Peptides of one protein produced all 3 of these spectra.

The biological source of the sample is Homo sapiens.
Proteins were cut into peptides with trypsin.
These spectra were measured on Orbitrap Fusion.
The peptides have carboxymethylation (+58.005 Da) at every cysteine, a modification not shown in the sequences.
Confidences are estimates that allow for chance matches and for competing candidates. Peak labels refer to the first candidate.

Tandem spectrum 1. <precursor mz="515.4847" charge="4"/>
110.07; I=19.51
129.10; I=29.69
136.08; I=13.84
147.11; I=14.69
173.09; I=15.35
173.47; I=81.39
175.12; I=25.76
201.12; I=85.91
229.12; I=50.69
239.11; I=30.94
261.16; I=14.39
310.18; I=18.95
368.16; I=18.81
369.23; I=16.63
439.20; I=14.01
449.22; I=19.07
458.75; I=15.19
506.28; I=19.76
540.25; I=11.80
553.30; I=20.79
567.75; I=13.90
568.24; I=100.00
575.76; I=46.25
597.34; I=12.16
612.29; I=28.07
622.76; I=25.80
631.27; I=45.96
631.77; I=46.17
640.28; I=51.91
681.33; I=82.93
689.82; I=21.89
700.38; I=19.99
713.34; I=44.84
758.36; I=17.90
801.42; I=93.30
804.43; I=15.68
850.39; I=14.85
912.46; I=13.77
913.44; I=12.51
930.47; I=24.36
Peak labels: 175.12 = y1 +R, 449.22 = y3 +CI, 612.29 = y4 +Y, 713.34 = y5 +T, 850.39 = y6 +H, 575.76 = y9^2 +GEN, 640.28 = y10^2 +E, 689.82 = y11^2 +V, 239.11 = b2 +TH, 368.16 = b3 +E, 439.20 = b4 +A, 568.24 = b5 +E, 681.33 = b6 +I, 631.27 = y10-H2O^2, 540.25 = a5, 201.12 = VE-CO internal, 229.12 = VE internal, 110.07 = Imm-H, 136.08 = Imm-Y, 631.77 = y10-H2O^2 isotope
Match: THEAEIVEGENHTYCIR
Probability: 0.99

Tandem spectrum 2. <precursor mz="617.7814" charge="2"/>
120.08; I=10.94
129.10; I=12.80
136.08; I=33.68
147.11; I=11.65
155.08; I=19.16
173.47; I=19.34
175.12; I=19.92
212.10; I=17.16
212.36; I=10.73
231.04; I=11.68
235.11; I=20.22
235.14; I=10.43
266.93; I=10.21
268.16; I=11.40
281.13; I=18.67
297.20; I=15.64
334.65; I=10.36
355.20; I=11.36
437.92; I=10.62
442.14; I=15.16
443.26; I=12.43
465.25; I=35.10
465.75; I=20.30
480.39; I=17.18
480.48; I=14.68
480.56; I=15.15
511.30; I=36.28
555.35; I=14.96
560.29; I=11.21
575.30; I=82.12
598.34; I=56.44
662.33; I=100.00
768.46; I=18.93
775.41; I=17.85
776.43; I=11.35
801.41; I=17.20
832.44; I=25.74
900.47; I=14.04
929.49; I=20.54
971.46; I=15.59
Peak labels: 175.12 = y1 +R, 575.30 = y5, 662.33 = y6 +S, 775.41 = y7 +L, 832.44 = y8 +G, 929.49 = y9 +P, 465.25 = y9^2, 511.30 = y5-CH4SO, 598.34 = y6-CH4SO, 231.04 = b2-H2O, 442.14 = b5-H2O, 212.10 = GPG internal, 268.16 = PGL internal, 355.20 = PGLS internal
Match: CSGPGLSPGM[Oxidation]VR
Probability: 0.99

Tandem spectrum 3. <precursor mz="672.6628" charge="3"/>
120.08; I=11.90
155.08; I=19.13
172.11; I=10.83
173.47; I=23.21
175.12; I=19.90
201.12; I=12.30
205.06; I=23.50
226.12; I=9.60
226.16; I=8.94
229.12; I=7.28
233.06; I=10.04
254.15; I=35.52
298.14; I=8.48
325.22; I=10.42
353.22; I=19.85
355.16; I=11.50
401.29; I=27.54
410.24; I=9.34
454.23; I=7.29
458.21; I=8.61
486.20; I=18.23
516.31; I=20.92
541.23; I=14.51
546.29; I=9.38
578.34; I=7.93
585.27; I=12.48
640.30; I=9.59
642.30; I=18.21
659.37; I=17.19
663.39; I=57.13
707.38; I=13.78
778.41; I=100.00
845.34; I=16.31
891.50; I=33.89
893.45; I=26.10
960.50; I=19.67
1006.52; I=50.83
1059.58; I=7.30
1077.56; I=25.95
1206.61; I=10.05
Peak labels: 175.12 = y1 +R, 401.29 = y3 +II, 516.31 = y4 +D, 663.39 = y5 +F, 778.41 = y6 +D, 891.50 = y7 +I, 1006.52 = y8 +D, 1077.56 = y9 +A, 1206.61 = y10 +E, 233.06 = b2 +CA, 486.20 = b5 +PGV, 585.27 = b6 +V, 642.30 = b7 +G, 205.06 = a2, 458.21 = a5, 155.08 = PG internal, 201.12 = DI-CO internal, 226.12 = APG internal, 229.12 = DI internal, 254.15 = PGV internal, 298.14 = PAE internal, 353.22 = PGVV internal, 355.16 = GPAE internal, 410.24 = PGVVG internal, 120.08 = Imm-F
Match: CAPGVVGPAEADIDFDIIR
Probability: 0.99

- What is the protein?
  Filamin-A (FLNA, P21333).